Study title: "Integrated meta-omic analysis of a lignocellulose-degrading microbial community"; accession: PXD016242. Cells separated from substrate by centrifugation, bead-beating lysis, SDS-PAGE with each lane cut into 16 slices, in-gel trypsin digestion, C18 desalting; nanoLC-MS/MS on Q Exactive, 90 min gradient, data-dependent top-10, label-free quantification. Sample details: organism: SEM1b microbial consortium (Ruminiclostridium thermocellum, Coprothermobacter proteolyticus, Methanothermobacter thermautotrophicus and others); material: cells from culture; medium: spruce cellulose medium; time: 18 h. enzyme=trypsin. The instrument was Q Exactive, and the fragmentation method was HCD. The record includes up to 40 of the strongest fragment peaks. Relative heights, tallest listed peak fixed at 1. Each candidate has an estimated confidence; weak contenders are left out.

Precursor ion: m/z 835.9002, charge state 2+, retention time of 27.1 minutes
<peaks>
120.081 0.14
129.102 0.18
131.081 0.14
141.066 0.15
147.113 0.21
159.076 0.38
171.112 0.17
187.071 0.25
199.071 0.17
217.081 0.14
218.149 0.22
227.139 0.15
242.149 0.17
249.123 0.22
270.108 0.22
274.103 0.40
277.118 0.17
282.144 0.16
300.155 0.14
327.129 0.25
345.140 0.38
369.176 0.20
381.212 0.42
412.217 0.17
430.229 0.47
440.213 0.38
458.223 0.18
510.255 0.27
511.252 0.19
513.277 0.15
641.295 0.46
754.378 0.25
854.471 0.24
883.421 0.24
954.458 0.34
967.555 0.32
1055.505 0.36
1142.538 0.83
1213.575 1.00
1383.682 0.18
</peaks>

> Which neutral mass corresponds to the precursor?
1669.786 Da, calculated as (m/z − 1.00728) × 2.

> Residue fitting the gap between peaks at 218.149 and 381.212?
The interval measures 163.063 and matches tyrosine (Y), residue mass 163.063.

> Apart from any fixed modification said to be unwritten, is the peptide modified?
No modifications to list.

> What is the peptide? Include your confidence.
ASEGLASTAEIMEYAK
Certainty: 99%

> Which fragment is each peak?
- 1213.575: y11
- 1142.538: y10
- 430.229: a5
- 641.295: y5
- 381.212: y3
- 274.103: internal SEG
- 440.213: b5-H2O
- 345.140: b4
- 159.076: b2
- 1055.505: y9
- 954.458: y8
- 510.255: y4
- 754.378: y6
- 327.129: b4-H2O
- 187.071: internal EG
- 883.421: y7
- 270.108: b3-H2O
- 218.149: y2
- 147.113: y1
- 511.252: b6-H2O
- 458.223: b5
- 129.102: y1-H2O
- 1383.682: y13
- 242.149: internal GLA
- 171.112: internal GL
- 199.071: internal SE-H2O
- 282.144: internal EGL-H2O
- 141.066: b2-H2O
- 217.081: internal SE
- 300.155: internal EGL
- 131.081: a2

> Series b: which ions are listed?
b2, b4 and b5.

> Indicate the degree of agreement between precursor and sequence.
Error in ppm: -0.6 (calculated m/z 835.9007).

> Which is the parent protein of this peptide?
Glyceraldehyde-3-phosphate dehydrogenase (gap, O27090, Methanothermobacter thermautotrophicus), residues 252 to 267.